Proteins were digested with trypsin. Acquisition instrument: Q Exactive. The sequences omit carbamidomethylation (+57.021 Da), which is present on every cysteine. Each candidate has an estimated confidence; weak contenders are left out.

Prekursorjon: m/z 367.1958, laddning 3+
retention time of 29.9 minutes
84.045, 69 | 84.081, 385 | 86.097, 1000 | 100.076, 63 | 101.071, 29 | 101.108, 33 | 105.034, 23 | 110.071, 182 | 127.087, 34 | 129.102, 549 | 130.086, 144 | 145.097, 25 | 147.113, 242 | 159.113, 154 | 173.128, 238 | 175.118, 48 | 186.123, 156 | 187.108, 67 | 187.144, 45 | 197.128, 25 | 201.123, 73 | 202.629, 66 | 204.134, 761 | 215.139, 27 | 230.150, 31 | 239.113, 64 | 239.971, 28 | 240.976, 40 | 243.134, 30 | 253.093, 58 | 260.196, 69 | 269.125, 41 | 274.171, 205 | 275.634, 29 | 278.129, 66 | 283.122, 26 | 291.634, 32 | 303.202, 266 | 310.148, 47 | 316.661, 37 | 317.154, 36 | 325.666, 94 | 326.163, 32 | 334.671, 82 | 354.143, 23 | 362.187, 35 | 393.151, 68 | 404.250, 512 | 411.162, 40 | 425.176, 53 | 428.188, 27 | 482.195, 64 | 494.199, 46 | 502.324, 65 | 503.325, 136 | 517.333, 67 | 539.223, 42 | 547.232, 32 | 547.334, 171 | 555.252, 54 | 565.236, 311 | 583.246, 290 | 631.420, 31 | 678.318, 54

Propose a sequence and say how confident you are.
ATHDGTITVGK (0.99)

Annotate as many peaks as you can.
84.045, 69 [none] | 84.081, 385 [imm(K-NH3)] | 86.097, 1000 [imm(L/I)] | 100.076, 63 [none] | 101.071, 29 [none] | 101.108, 33 [imm(K)] | 105.034, 23 [none] | 110.071, 182 [imm(H)] | 127.087, 34 [none] | 129.102, 549 [y(1)-H2O] | 130.086, 144 [y(1)-NH3] | 145.097, 25 [a(2)] | 147.113, 242 [y(1)] | 159.113, 154 [none] | 173.128, 238 [internal-TV-CO] | 175.118, 48 [none] | 186.123, 156 [y(2)-H2O] | 187.108, 67 [y(2)-NH3] | 187.144, 45 [internal-TI-CO] | 197.128, 25 [internal-TI-H2O] | 201.123, 73 [internal-TV] | 202.629, 66 [y(4)++] | 204.134, 761 [y(2)] | 215.139, 27 [internal-TI] | 230.150, 31 [none] | 239.113, 64 [internal-TH] | 239.971, 28 [none] | 240.976, 40 [none] | 243.134, 30 [none] | 253.093, 58 [internal-HD] | 260.196, 69 [none] | 269.125, 41 [none] | 274.171, 205 [none] | 275.634, 29 [none] | 278.129, 66 [none] | 283.122, 26 [b(6)-H2O++] | 291.634, 32 [none] | 303.202, 266 [y(3)] | 310.148, 47 [b(3)] | 316.661, 37 [none] | 317.154, 36 [none] | 325.666, 94 [none] | 326.163, 32 [none] | 334.671, 82 [none] | 354.143, 23 [internal-THD] | 362.187, 35 [none] | 393.151, 68 [none] | 404.250, 512 [y(4)] | 411.162, 40 [internal-THDG] | 425.176, 53 [b(4)] | 428.188, 27 [none] | 482.195, 64 [b(5)] | 494.199, 46 [none] | 502.324, 65 [none] | 503.325, 136 [none] | 517.333, 67 [y(5)] | 539.223, 42 [none] | 547.232, 32 [none] | 547.334, 171 [none] | 555.252, 54 [a(6)] | 565.236, 311 [b(6)-H2O] | 583.246, 290 [b(6)] | 631.420, 31 [none] | 678.318, 54 [b(7)-H2O]